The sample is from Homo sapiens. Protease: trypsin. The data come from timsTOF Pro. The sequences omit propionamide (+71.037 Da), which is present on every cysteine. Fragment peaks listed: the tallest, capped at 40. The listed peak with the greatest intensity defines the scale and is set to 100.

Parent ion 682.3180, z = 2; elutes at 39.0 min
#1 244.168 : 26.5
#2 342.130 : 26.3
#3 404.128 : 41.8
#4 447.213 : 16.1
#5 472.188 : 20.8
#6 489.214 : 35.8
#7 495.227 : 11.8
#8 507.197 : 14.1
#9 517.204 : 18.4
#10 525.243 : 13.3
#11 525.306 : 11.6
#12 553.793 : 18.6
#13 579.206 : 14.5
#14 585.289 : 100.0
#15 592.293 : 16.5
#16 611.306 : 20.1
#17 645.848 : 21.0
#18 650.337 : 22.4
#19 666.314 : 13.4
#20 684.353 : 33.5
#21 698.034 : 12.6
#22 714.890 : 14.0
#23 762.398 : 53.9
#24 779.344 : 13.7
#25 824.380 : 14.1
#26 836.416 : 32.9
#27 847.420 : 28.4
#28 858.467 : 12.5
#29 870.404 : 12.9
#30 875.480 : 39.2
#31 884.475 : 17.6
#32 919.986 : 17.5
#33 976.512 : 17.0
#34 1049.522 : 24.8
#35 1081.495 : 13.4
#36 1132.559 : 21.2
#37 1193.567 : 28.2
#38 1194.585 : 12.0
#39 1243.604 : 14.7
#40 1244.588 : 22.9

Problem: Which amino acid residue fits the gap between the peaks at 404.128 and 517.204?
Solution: Delta = 113.076; match: leucine or isoleucine (L/I) (residue mass 113.084).

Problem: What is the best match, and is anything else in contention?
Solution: CGGDIYVPEDPK (prob. 99%)

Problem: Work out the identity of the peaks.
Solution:
| m/z | ion |
|---|---|
| 244.168 | y2 |
| 342.130 | PED internal |
| 404.128 | b4 |
| 489.214 | a5 |
| 517.204 | b5 |
| 585.289 | y5 |
| 684.353 | y6 |
| 779.344 | b7 |
| 847.420 | y7 |
| 1132.559 | y10 |

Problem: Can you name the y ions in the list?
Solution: y2, y5, y6, y7 and y10.

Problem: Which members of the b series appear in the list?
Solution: b4, b5 and b7.

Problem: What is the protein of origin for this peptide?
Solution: 4-trimethylaminobutyraldehyde dehydrogenase (ALDH9A1, P49189), residues 355 to 366.